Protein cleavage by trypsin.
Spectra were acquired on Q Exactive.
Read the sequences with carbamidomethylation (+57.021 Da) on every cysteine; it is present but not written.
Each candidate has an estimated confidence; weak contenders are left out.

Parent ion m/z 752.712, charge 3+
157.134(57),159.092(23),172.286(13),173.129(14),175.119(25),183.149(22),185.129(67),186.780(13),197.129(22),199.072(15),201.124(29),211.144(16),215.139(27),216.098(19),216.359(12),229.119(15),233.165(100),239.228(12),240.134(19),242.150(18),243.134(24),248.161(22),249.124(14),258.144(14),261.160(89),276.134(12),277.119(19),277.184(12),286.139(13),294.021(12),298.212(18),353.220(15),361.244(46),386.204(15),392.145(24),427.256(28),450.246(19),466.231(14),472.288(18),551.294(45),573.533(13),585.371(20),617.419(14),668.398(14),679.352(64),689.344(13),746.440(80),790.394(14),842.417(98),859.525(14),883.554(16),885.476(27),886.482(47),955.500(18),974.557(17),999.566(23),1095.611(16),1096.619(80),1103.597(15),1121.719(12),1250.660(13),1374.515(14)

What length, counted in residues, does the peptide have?
The peptide is 18 residues long.

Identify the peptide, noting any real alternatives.
ALLELQLEM[+15.9949]EDLYQTFQR
Certainty: 0.99

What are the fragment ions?
842.417 y6
185.129 b2
679.352 y5
157.134 a2
551.294 y4
427.256 b4
175.119 y1
450.246 y3
298.212 b3
955.500 y7
668.398 b6

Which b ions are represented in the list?
b2, b3, b4 and b6.

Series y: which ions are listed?
y1, y3, y4, y5, y6 and y7.